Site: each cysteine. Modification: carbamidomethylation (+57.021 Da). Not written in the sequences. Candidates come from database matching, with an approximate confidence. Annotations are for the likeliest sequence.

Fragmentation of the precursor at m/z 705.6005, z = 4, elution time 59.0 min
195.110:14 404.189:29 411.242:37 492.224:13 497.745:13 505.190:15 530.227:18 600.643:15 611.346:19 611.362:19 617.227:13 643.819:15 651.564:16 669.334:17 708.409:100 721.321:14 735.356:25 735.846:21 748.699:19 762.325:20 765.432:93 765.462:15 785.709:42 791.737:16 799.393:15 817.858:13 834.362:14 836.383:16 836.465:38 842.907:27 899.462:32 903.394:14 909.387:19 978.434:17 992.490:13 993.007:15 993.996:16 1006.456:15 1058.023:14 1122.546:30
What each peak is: 708.409 = y6, 765.432 = y7, 836.465 = y8, 411.242 = y3, 899.462 = y16 2+, 404.189 = int(FQQ), 842.907 = y15 2+, 735.356 = y13 2+, 611.362 = y5, 836.383 = b7, 505.190 = int(PEYD), 799.393 = y14 2+, 1058.023 = y18 2+, 992.490 = y17 2+
Best hit: LSTFQQMWISKPEYDEAGPSIVHR [high, 90%]
PTMs: none
Elemental formula: C127H191N33O38S
Monoisotopic mass: 2818.3748 Da
Matched intensity: 51%
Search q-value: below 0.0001
Species: Homo sapiens
Order not fixed by the main ion series: L1-Q6, P12-E16, S20-I21, V22-R24

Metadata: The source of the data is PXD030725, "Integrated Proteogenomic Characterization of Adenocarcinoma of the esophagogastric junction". Sample origin: Homo sapiens. The sample: material: esophagogastric junction tissue. Cleavage enzyme: trypsin. Spectra from autoflex.